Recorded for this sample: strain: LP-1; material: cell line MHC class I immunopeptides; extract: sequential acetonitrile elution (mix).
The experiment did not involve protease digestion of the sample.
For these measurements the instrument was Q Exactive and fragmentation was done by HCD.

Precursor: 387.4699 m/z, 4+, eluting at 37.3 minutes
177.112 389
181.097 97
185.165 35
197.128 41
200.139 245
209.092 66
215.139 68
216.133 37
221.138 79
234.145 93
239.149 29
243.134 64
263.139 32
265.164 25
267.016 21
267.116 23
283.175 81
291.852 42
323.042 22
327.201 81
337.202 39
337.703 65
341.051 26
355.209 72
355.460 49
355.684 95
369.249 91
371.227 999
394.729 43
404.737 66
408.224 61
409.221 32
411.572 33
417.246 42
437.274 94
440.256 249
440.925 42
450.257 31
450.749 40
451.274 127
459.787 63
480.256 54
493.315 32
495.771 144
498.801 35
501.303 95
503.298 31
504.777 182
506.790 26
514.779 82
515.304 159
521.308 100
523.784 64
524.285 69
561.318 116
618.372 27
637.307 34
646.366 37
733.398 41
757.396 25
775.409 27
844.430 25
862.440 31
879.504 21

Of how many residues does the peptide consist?
14 residues.

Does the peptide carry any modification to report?
The answer is no.

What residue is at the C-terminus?
Lysine, symbol K.

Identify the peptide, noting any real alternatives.
EPAKIEAFRASLSK 99%

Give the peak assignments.
234.15 is y2; 221.14 is y6^3; 404.74 is y7^2; 879.50 is y8; 440.26 is y8^2; 504.78 is y9^2; 561.32 is y10^2; 417.25 is y11^3; 440.93 is y12^3; 355.21 is y13^4; 216.13 is y2-H2O; 495.77 is y9-H2O^2; 209.09 is b2-H2O; 408.22 is b4-H2O; 521.31 is b5-H2O; 371.23 is int. KIE; 355.46 is y13^4 13C